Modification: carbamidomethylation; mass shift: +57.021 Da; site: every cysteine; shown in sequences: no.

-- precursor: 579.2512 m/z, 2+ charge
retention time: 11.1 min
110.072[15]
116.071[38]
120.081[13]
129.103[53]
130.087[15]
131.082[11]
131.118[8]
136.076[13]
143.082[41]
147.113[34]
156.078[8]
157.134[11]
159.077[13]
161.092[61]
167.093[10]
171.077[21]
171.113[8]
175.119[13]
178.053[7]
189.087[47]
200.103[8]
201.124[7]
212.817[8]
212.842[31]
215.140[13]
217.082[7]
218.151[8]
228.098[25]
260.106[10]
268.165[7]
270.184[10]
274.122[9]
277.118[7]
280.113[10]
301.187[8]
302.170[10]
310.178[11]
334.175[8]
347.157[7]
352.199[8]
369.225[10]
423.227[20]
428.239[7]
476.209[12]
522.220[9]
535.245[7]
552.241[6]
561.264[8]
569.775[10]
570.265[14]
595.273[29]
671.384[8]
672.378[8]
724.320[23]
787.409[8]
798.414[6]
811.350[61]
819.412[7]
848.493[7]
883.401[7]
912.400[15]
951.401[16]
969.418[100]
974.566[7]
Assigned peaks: y1 +K 147.11; y3 +FE 423.23; y5 +GD 595.27; y6 +E 724.32; y7 +S 811.35; y8 +T 912.40; y9 +G 969.42; b2 +ST 189.09; b4 +GT 347.16; y1-H2O 129.10; y1-NH3 130.09; y9-H2O 951.40; y9-H2O(2+) 476.21; b2-H2O 171.08; b3-H2O 228.10; a2 161.09; int TG-CO 131.08; int TG 159.08; int SE 217.08; int FE 277.12; immonium F 120.08
Suggested sequence: STGTSEGDFEK
Conf.: 99%
Mods: none | Bonds covered: 7 of 10 | From protein: GMP reductase (gmpr2, Q1RLT1)

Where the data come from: In terms of species, the sample is from Danio rerio. Experimental condition: material: gastrointestinal tract. Protease used: trypsin. Instrument: Q Exactive HF, HCD.